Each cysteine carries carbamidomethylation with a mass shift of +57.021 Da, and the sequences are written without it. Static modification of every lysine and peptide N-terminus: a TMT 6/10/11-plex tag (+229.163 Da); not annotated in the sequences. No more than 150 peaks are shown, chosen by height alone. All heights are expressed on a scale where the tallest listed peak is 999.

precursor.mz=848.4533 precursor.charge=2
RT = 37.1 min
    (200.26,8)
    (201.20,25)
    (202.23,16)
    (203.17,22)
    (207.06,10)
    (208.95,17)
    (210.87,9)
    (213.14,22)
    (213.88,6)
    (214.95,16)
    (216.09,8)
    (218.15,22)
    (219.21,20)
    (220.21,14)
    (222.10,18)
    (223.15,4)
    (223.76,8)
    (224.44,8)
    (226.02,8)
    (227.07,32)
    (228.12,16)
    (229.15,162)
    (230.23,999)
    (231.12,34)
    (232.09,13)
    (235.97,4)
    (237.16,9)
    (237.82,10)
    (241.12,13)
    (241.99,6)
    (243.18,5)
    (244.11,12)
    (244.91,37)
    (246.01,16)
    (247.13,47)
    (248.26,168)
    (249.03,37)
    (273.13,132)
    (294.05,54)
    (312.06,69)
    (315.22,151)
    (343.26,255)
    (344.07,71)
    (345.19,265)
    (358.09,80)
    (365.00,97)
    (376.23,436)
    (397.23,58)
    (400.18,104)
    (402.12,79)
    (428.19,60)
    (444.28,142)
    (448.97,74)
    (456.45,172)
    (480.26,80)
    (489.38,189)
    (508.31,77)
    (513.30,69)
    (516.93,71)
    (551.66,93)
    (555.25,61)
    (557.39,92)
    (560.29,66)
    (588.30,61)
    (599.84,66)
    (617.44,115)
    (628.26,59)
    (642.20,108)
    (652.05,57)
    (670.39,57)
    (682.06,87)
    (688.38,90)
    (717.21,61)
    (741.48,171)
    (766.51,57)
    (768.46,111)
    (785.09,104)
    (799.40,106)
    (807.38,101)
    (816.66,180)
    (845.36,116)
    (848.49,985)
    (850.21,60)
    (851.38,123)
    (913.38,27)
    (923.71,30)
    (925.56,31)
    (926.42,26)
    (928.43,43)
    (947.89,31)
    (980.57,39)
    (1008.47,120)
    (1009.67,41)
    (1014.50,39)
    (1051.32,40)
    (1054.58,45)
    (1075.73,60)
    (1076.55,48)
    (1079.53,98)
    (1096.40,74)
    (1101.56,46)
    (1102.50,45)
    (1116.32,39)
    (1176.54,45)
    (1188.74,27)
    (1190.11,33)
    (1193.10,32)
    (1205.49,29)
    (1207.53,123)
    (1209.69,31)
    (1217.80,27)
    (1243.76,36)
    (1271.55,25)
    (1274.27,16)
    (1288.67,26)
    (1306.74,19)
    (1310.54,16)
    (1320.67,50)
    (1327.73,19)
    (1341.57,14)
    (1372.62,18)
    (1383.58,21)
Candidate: DYSSYYAQIK
Confidence: almost certain, 99%
Next best: none in contention
Chemical formula: C73[13C]8H120N14[15N]2O23
Calculated mass: 1694.8921 Da
Error: -0.1 ppm
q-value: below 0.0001
Source protein: Keratin, type I cytoskeletal 20 (Krt20, Q9D312)
Taxon: Mus musculus
Order not shown by the fragments: none
Ion assignments:
m/z 345.19: b1
m/z 376.23: y1
m/z 480.26: a2
m/z 489.38: y2
m/z 508.31: b2
m/z 617.44: y3
m/z 670.39: y4-18
m/z 688.38: y4
m/z 845.36: b5
m/z 851.38: y5
m/z 1008.47: b6
m/z 1014.50: y6
m/z 1079.53: b7
m/z 1101.56: y7
m/z 1188.74: y8
m/z 1207.53: b8
m/z 1320.67: b9

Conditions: In terms of species, the sample is from Mus musculus. The peptides result from digestion with trypsin. Acquired on Orbitrap Eclipse. Low-resolution MS/MS; allow 0.5 m/z on fragment masses.